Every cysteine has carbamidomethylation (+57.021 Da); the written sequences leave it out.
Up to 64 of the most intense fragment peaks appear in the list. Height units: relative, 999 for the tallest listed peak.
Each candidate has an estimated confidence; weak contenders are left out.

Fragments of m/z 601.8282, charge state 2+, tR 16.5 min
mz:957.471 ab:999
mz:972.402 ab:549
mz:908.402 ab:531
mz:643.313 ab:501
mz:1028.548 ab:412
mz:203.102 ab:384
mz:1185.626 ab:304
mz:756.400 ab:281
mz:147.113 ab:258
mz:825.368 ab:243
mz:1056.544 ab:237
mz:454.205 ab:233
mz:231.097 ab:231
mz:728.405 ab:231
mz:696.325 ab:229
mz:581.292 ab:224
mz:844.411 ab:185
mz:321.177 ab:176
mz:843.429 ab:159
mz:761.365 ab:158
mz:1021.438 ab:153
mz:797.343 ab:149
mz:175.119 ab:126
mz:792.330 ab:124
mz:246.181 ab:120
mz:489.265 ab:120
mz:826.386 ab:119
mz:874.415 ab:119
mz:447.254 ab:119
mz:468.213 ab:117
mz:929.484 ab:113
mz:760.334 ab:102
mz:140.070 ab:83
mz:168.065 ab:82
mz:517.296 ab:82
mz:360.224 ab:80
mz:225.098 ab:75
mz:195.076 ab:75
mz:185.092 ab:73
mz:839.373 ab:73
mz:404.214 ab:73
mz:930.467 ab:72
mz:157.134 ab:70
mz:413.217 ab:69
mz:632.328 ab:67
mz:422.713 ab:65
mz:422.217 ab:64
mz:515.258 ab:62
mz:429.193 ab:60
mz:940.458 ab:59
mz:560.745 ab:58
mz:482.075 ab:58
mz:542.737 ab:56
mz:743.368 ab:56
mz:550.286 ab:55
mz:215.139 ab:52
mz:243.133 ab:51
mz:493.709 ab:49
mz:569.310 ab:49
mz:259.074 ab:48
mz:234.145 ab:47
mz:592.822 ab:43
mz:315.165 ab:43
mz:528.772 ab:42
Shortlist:
- RTQEQISNVK	almost certain
Formula: C49H87N17O18; Theoretical neutral mass: 1201.6415 Da; Mass error: +0.3 ppm; Intensity explained: 39%; Bonds covered: 6 of 9; From protein: Isoform 2 of Nebulette (NEBL, O76041-2); Species: Homo sapiens; Measured neutral mass: 1201.642 Da
Fragment ions: 147.113 y1, 246.181 y2, 360.224 y3, 447.254 y4, 515.258 b4, 643.313 b5, 756.400 b6, 843.429 b7, 422.217 b7++, 957.471 b8, 1056.544 b9, 528.772 b9++, 413.217 b7-H2O++, 940.458 b8-NH3, 728.405 a6, 929.484 a8, 1028.548 a9, 592.822 precursor-H2O++, 315.165 internal ISN
Probably mixed in: TEM[+15.9949]EDLM[+15.9949]SSK, charge 2, m/z 601.75; its peaks: 231.097 b2, 234.145 y2, 321.177 y3, 468.213 y4, 581.292 y5, 696.325 y6, 825.368 y7, 972.402 y8

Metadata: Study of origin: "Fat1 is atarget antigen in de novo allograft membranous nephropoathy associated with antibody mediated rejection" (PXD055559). The sample originates from Homo sapiens. Sample conditions: material: kidney allograft glomeruli (laser-microdissected, FFPE). Digestion enzyme: trypsin. The instrument was Q Exactive.